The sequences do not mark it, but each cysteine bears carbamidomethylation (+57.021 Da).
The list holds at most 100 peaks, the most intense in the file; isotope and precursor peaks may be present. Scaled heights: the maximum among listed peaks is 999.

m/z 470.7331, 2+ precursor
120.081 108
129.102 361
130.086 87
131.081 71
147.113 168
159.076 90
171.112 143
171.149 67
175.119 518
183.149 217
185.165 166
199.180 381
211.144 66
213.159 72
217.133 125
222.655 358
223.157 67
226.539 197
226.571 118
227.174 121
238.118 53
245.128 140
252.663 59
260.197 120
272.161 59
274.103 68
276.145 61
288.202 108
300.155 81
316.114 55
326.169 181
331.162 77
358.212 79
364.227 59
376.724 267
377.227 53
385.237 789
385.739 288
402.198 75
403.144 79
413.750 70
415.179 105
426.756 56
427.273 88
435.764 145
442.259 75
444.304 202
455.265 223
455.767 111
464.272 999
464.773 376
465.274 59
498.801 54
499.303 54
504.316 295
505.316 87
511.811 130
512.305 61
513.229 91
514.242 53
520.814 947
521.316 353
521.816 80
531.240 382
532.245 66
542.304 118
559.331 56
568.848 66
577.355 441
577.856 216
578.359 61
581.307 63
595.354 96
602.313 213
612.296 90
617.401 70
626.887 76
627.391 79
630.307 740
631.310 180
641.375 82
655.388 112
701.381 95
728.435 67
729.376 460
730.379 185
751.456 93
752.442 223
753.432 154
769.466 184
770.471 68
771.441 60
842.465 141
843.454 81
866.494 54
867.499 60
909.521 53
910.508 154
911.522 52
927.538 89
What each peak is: 147.113: y1 +K | 581.307: y5 | 245.128: b2 +PF | 129.102: y1-H2O | 130.086: y1-NH3 | 217.133: a2 | 120.081: imm(F)
Likeliest peptide: PFDGFVMK (fairly high)
Chemical formula: C45H65N9O11S; Precursor error: -0.8 ppm; Matched intensity: 6%; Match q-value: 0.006; Taxon: Fervidobacterium pennivorans; Observed mass: 939.452 Da

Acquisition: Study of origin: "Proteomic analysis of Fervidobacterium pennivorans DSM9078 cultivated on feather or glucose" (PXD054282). Species of origin: Fervidobacterium pennivorans DSM 9078. Recorded for this sample: strain: DSM 9078; genome: CP003260. The digesting enzyme was trypsin. Acquisition instrument: Orbitrap Exploris 480.